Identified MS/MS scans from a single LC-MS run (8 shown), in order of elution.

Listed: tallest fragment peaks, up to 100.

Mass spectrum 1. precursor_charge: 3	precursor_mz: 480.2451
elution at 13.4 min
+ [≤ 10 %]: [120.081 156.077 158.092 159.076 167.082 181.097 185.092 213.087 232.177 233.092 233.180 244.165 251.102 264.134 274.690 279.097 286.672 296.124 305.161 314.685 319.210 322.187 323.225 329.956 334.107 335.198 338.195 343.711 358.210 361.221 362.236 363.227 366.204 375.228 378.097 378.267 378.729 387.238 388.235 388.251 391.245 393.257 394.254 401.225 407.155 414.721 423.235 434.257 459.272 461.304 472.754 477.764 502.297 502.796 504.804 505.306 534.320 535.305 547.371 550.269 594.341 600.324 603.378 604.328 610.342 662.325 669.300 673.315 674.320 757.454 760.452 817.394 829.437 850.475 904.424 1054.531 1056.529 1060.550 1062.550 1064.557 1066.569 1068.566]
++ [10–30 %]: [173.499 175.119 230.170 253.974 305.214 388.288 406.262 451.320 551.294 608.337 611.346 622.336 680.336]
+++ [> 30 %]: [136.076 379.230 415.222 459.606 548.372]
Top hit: [TMTpro]-TESHEQTFR 0.90
Molecular formula: C55[13C]7H96N16[15N]2O21 | Calculated monoisotopic mass: 1437.7173 Da | Protein's organism: Rattus norvegicus | Precursor neutral mass: 1437.713 Da | Order not shown by the fragments: none
Fragment assignments: 305.214 whole tag, 406.262 b1, 175.119 y1, 622.336 b3, 680.336 y5, 551.294 y4, 535.305 b2, 120.081 Imm-F, 604.328 b3-H2O, 158.092 y1-NH3, 594.341 a3, 322.187 y2, 378.267 a1, 904.424 y7, 305.161 y2-NH3, 423.235 y3, 817.394 y6, 550.269 b7-H2O²⁺, 662.325 y5-H2O

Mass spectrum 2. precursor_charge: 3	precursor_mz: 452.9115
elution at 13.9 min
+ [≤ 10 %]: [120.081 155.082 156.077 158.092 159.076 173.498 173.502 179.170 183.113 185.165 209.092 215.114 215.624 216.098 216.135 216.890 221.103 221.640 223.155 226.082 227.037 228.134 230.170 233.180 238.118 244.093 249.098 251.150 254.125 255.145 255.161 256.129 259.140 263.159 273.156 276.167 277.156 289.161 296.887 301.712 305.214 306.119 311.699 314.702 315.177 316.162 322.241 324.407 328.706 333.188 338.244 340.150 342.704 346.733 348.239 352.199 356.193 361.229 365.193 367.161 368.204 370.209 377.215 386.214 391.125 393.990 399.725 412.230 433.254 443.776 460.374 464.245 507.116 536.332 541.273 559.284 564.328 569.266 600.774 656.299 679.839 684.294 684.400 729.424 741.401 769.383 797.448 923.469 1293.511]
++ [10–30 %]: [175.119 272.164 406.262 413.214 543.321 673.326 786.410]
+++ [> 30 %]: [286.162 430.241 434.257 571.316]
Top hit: [TMTpro]-EHLNEPGTR 0.99
Molecular formula: C51[13C]7H94N16[15N]2O19 | Calculated monoisotopic mass: 1355.7118 Da | Protein's organism: Rattus norvegicus | Precursor neutral mass: 1355.713 Da | Order not shown by the fragments: none
Fragment assignments: 434.257 b1, 430.241 y4, 571.316 b2, 286.162 b2²⁺, 673.326 y6, 413.214 y4-NH3, 175.119 y1, 543.321 a2, 406.262 a1, 786.410 y7, 656.299 y6-NH3, 333.188 y3, 305.214 whole tag, 399.725 b4²⁺, 559.284 y5, 342.704 b3²⁺, 158.092 y1-NH3, 316.162 y3-NH3, 215.624 y4²⁺, 228.134 internal-LN, 256.129 internal-PGT, 251.150 internal-HL, 223.155 internal-HL-CO, 259.140 y2-NH3, 244.093 internal-NE, 155.082 internal-PG, 412.230 y4-H2O, 923.469 y8, 216.098 internal-NE-CO, 226.082 internal-NE-H2O, 238.118 internal-PGT-H2O, 464.245 b5²⁺, 276.167 y2, 684.400 b3, 365.193 internal-HLN, 769.383 y7-NH3, 277.156 b2-H2O²⁺, 159.076 internal-GT, 315.177 y3-H2O

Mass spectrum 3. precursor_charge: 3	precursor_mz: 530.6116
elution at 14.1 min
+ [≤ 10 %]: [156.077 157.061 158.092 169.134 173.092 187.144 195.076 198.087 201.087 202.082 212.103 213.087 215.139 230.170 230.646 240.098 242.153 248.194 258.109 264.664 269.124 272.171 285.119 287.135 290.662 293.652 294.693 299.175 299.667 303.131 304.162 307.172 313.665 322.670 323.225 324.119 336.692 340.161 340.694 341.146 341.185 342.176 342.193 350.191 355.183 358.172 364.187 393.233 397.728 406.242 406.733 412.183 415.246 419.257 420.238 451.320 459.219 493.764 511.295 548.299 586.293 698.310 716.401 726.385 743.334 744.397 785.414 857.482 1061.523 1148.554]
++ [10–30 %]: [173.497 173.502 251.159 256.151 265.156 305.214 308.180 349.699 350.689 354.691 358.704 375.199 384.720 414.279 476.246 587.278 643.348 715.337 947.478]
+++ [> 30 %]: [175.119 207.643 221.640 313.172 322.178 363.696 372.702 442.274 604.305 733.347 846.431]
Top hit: [TMTpro]-HSNTLEQTAER 0.99
Molecular formula: C59[13C]7H109N19[15N]2O24 | Calculated monoisotopic mass: 1588.8130 Da | Protein's organism: Rattus norvegicus | Precursor neutral mass: 1588.813 Da | Order not shown by the fragments: none
Fragment assignments: 363.696 b4-H2O²⁺, 733.347 y6, 322.178 b3²⁺, 604.305 y5, 442.274 b1, 221.640 b1²⁺, 175.119 y1, 372.702 b4²⁺, 313.172 b3-H2O²⁺, 846.431 y7, 476.246 y4, 414.279 a1, 265.156 b2²⁺, 256.151 b2-H2O²⁺, 715.337 y6-H2O, 305.214 whole tag, 587.278 y5-NH3, 375.199 y3, 947.478 y8, 643.348 b3, 187.144 internal-TL-CO, 240.098 internal-EQ-H2O, 726.385 b4-H2O, 287.135 y2-NH3, 285.119 internal-SNT-H2O, 586.293 y5-H2O, 1148.554 y10, 202.082 internal-SN, 511.295 b2-H2O, 158.092 y1-NH3, 304.162 y2, 358.172 y3-NH3, 1061.523 y9, 493.764 b6²⁺, 744.397 b4, 303.131 internal-SNT, 258.109 internal-EQ, 459.219 y4-NH3, 293.652 y5-H2O²⁺, 201.087 internal-AE, 215.139 internal-TL, 313.665 b3-NH3²⁺, 420.238 b5-H2O²⁺, 716.401 a4, 173.092 internal-TA, 857.482 b5, 364.187 b4-NH3²⁺

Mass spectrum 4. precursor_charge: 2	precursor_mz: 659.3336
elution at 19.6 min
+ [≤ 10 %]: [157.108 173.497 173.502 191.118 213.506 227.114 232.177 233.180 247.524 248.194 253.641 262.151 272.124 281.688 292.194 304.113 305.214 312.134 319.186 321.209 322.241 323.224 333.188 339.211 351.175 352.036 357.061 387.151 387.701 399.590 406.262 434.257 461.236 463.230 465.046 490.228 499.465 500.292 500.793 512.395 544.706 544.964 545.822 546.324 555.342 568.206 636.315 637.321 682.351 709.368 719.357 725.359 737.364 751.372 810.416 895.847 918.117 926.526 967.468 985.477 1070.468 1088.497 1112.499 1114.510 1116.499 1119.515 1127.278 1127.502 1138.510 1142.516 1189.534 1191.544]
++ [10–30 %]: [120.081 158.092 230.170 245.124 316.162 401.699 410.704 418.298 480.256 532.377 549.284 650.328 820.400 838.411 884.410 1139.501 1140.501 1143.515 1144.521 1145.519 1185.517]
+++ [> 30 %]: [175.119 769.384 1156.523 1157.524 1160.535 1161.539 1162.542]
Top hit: [TMTpro]-EDSTTFASR 0.99
Molecular formula: C49[13C]7H89N13[15N]2O21 | Calculated monoisotopic mass: 1316.6533 Da | Precursor neutral mass: 1316.653 Da | Order not shown by the fragments: none
Fragment assignments: 769.384 y7, 175.119 y1, 884.410 y8, 549.284 b2, 838.411 b5, 120.081 Imm-F, 245.124 y2-NH3, 158.092 y1-NH3, 820.400 b5-H2O, 650.328 prec-H2O²⁺, 316.162 y3-NH3, 480.256 y4, 434.257 b1, 262.151 y2, 305.214 whole tag, 636.315 b3, 751.372 y7-H2O, 333.188 y3, 737.364 b4, 463.230 y4-NH3, 985.477 b6, 406.262 a1, 682.351 y6, 810.416 a5, 719.357 b4-H2O, 304.113 internal-DST, 709.368 a4, 967.468 b6-H2O, 157.108 y1-H2O

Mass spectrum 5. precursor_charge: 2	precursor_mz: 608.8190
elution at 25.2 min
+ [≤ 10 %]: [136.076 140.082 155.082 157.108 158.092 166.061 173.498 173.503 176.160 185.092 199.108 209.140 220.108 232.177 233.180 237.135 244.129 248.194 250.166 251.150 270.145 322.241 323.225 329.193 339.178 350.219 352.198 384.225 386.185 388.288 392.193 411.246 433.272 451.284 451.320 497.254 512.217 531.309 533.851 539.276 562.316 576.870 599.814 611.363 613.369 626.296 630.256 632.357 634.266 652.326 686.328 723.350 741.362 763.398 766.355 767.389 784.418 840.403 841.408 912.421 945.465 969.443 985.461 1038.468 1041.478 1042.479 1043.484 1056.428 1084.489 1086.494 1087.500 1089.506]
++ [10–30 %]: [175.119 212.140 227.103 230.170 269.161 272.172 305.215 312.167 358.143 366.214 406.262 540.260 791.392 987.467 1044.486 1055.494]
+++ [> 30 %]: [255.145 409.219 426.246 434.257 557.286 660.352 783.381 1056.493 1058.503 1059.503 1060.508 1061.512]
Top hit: [TMTpro]-EPEMPGPR 0.99
Molecular formula: C46[13C]7H86N12[15N]2O16S | Calculated monoisotopic mass: 1215.6242 Da | Protein's organism: Rattus norvegicus | Precursor neutral mass: 1215.623 Da | Order not shown by the fragments: none
Fragment assignments: 783.381 y7, 409.219 y4-NH3, 434.257 b1, 557.286 y5, 426.246 y4, 660.352 b3, 255.145 y2-NH3, 791.392 b4, 305.215 whole tag, 406.262 a1, 312.167 y3-NH3, 175.119 y1, 227.103 internal-PE, 540.260 y5-NH3, 358.143 internal-PEM, 272.172 y2, 763.398 a4, 766.355 y7-NH3, 632.357 a3, 392.193 y7²⁺, 155.082 internal-PG, 945.465 b6, 199.108 internal-PE-CO, 158.092 y1-NH3, 531.309 b2, 329.193 y3, 686.328 y6, 157.108 y1-H2O, 512.217 internal-PEMPG, 599.814 prec-H2O²⁺
Likely also present: [TMTpro]-QEYDESGPSIVHR (3+), giving 411.246 y3, 562.316 b2, 611.363 y5, 840.403 b4, 969.443 b5

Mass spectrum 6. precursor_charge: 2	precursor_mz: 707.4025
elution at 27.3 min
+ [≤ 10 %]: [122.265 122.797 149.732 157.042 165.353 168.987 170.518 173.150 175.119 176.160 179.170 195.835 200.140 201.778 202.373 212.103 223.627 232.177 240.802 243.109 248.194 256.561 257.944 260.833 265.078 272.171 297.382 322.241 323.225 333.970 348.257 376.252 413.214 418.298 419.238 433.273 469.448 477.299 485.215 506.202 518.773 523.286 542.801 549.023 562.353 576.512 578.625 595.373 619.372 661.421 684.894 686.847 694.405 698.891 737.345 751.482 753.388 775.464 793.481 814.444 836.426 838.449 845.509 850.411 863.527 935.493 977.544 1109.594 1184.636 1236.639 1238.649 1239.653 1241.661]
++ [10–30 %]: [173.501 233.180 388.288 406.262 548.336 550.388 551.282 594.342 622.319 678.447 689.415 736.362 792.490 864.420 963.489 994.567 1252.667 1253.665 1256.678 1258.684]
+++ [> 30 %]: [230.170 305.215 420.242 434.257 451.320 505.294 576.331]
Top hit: [TMTpro]-DMANQVK[TMTpro] 0.99
Molecular formula: C48[13C]14H106N12[15N]4O18S | Calculated monoisotopic mass: 1412.7943 Da | Protein's organism: Rattus norvegicus | Precursor neutral mass: 1412.790 Da | Order not shown by the fragments: none
Fragment assignments: 451.320 y1, 420.242 b1, 305.215 whole tag, 864.420 b5, 736.362 b4, 550.388 y2, 622.319 b3, 551.282 b2, 963.489 b6, 994.567 y6, 792.490 y4, 678.447 y3, 836.426 a5, 661.421 y3-NH3, 698.891 prec-NH3²⁺, 935.493 a6, 863.527 y5, 775.464 y4-NH3, 523.286 a2, 977.544 y6-NH3, 413.214 internal-ANQV

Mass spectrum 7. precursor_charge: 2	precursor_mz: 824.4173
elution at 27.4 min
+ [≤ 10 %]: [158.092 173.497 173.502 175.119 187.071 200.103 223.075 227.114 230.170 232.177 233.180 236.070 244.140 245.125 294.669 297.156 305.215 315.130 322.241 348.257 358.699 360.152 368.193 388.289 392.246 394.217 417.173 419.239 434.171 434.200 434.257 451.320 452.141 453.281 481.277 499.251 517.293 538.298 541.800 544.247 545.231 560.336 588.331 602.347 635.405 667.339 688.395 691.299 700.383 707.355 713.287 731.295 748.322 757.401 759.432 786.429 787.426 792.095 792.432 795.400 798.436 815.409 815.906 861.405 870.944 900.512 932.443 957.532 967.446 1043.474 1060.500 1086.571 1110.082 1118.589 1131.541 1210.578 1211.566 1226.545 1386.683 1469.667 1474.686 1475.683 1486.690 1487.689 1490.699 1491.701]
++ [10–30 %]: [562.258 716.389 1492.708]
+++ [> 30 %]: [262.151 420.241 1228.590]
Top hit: [TMTpro]-DPAQALGEQGDSR 0.99
Molecular formula: C61[13C]7H111N19[15N]2O26 | Calculated monoisotopic mass: 1646.8185 Da | Precursor neutral mass: 1646.820 Da | Order not shown by the fragments: G10-D11
Fragment assignments: 1228.590 y12, 262.151 y2, 420.241 b1, 716.389 b4, 562.258 y5, 175.119 y1, 787.426 b5, 932.443 y9, 748.322 y7, 305.215 whole tag, 1211.566 y12-NH3, 368.193 internal-PAQA, 588.331 b3, 245.125 y2-NH3, 297.156 internal-PAQ, 1060.500 y10, 1210.578 y12-H2O, 158.092 y1-NH3, 861.405 y8, 434.200 y4, 1386.683 b11, 560.336 a3, 481.277 internal-PAQAL, 545.231 y5-NH3, 815.906 prec-NH3²⁺, 900.512 b6, 1086.571 b8, 1131.541 y11, 957.532 b7, 187.071 internal-GE, 815.409 prec-H2O²⁺, 688.395 a4, 1043.474 y10-NH3, 244.140 y2-H2O, 517.293 b2, 759.432 a5, 544.247 y5-H2O, 392.246 a1, 360.152 y3-NH3, 538.298 internal-PAQALG, 731.295 y7-NH3, 200.103 internal-AQ, 691.299 y6, 417.173 y4-NH3, 315.130 internal-GEQ

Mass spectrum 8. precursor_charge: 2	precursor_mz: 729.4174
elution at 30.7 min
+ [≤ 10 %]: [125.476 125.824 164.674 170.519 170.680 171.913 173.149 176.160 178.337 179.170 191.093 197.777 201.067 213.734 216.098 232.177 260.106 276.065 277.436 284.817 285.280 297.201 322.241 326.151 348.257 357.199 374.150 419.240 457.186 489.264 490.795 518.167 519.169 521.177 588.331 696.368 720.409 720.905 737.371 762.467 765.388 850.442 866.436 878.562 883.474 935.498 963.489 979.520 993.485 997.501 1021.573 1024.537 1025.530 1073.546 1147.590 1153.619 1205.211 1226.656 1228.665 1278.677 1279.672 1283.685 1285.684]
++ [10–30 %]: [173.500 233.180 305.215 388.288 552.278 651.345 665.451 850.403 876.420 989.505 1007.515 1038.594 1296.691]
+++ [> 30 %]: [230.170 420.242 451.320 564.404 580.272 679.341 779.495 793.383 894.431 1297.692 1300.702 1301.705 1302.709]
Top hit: [TMTpro]-DC[Carbamidomethyl]VNTIK[TMTpro] 0.99
Molecular formula: C50[13C]14H110N12[15N]4O19S | Calculated monoisotopic mass: 1456.8205 Da | Protein's organism: Rattus norvegicus | Precursor neutral mass: 1456.820 Da | Order not shown by the fragments: none
Fragment assignments: 451.320 y1, 420.242 b1, 793.383 b4, 894.431 b5, 580.272 b2, 779.495 y4, 679.341 b3, 564.404 y2, 1007.515 b6, 651.345 a3, 305.215 whole tag, 876.420 b5-H2O, 665.451 y3, 1038.594 y6, 552.278 a2, 989.505 b6-H2O, 720.905 prec-NH3²⁺, 866.436 a5, 878.562 y5, 765.388 a4, 979.520 a6, 720.409 prec-H2O²⁺, 374.150 internal-C[Carbamidomethyl]VN, 260.106 internal-C[Carbamidomethyl]V, 762.467 y4-NH3, 216.098 internal-NT, 1021.573 y6-NH3

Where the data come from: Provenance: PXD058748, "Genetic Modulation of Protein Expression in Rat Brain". Organism(s): Rattus norvegicus. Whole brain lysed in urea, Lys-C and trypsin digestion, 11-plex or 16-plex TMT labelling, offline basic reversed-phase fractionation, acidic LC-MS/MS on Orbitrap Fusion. Sample details: material: whole brain. Peptides were produced with trypsin as the protease. Acquisition details: instrument Orbitrap Fusion, fragmentation HCD.